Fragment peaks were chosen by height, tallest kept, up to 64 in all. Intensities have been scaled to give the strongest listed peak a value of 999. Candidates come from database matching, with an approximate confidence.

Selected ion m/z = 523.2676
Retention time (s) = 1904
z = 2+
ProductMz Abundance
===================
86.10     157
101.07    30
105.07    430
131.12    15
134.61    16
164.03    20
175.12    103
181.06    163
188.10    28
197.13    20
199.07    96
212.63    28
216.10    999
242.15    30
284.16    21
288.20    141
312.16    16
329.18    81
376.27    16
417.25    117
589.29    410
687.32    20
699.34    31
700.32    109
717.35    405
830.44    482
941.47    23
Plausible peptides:
* SQIQGDELR | very high
Formula: C42H72N14O17; Theoretical neutral mass: 1044.5200 Da; Precursor mass error: +0.6 ppm; Explained intensity: 81%; Precursor neutral mass: 1044.521 Da; Stretches of unproven order: S1-Q2, G5-D6
Peak assignments:
m/z 175.12: y1+
m/z 288.20: y2+
m/z 417.25: y3+
m/z 589.29: y5+
m/z 717.35: y6+
m/z 830.44: y7+
m/z 216.10: b2+
m/z 329.18: b3+
m/z 699.34: y6-H2O+
m/z 700.32: y6-NH3+
m/z 941.47: y8-NH3+
m/z 199.07: b2-NH3+
m/z 312.16: b3-NH3+
m/z 188.10: a2+
m/z 242.15: internal QI
m/z 86.10: imm. L/I
m/z 101.07: imm. Q

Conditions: Organism(s): Microbacterium sp. Recorded for this sample: strain: Viu2A. Proteins were subjected to digestion with trypsin. The peptides were measured on Q Exactive HF.